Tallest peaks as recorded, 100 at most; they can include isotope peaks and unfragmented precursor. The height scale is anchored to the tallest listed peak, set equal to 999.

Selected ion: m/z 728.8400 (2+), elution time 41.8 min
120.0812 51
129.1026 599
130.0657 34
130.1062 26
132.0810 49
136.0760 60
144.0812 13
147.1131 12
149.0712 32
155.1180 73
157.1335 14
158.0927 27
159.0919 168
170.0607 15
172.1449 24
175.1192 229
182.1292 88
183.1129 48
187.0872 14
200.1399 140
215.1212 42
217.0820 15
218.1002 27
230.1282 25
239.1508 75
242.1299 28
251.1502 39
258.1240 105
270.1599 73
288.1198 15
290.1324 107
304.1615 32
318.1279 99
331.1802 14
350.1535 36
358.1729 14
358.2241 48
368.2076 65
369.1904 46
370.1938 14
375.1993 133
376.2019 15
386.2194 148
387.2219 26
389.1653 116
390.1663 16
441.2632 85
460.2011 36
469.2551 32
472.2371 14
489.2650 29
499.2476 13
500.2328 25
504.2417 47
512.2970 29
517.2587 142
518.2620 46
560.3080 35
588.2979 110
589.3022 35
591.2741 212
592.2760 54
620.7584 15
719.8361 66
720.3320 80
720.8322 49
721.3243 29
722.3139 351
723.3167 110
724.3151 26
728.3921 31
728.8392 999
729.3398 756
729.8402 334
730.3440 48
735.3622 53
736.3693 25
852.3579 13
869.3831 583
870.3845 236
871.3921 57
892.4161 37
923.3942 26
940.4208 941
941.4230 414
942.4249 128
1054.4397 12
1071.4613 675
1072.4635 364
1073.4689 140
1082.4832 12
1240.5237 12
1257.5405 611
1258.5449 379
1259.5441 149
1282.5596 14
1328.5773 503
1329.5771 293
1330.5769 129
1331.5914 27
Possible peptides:
- KAWMAFMSEAER (prob. 99%)
Precursor error: +1.1 ppm
Bonds covered: 11 of 11
Protein match: Protein kinase C and casein kinase substrate in neurons protein 2 (PACSIN2, Q9UNF0)
Species: Homo sapiens
Residues whose order the peaks leave open: none
Annotation: 120.0812 is imm F, 158.0927 is y1-17, 159.0919 is imm W, 172.1449 is a2, 175.1192 is y1, 182.1292 is b2-18, 183.1129 is b2-17, 200.1399 is b2, 217.0820 is internal SE, 230.1282 is internal AW-28, 258.1240 is internal AW, 288.1198 is internal SEA, 290.1324 is internal WM-28, 304.1615 is y2, 318.1279 is internal WM, 350.1535 is internal MAF, 358.1729 is y3-17, 358.2241 is a3, 368.2076 is b3-18, 369.1904 is b3-17, 370.1938 is b3-17 iso1, 375.1993 is y3, 376.2019 is y3 iso1, 386.2194 is b3, 387.2219 is b3 iso1, 389.1653 is internal AWM, 390.1663 is internal AWM iso1, 460.2011 is internal AWMA, 489.2650 is a4, 499.2476 is b4-18, 500.2328 is b4-17, 504.2417 is y4, 517.2587 is b4, 518.2620 is b4 iso1, 588.2979 is b5, 589.3022 is b5 iso1, 591.2741 is y5, 592.2760 is y5 iso1, 620.7584 is y10-17^2, 719.8361 is prec-18^2, 720.3320 is prec-17^2, 720.8322 is prec-17^2 iso1, 722.3139 is y6, 723.3167 is y6 iso1, 724.3151 is y6 iso2, 728.8392 is prec^2, 729.3398 is prec^2 iso1, 729.8402 is prec^2 iso2, 730.3440 is prec^2 iso3, 735.3622 is b6, 736.3693 is b6 iso1, 852.3579 is y7-17, 869.3831 is y7, 870.3845 is y7 iso1, 871.3921 is y7 iso2, 923.3942 is y8-17, 940.4208 is y8, 941.4230 is y8 iso1, 942.4249 is y8 iso2, 1054.4397 is y9-17, 1071.4613 is y9, 1072.4635 is y9 iso1, 1073.4689 is y9 iso2, 1082.4832 is b9, 1240.5237 is y10-17, 1257.5405 is y10, 1258.5449 is y10 iso1, 1259.5441 is y10 iso2, 1282.5596 is b11, 1328.5773 is y11, 1329.5771 is y11 iso1, 1330.5769 is y11 iso2, 1331.5914 is y11 iso3

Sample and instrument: The specimen is from Homo sapiens. The peptide ions were fragmented by HCD.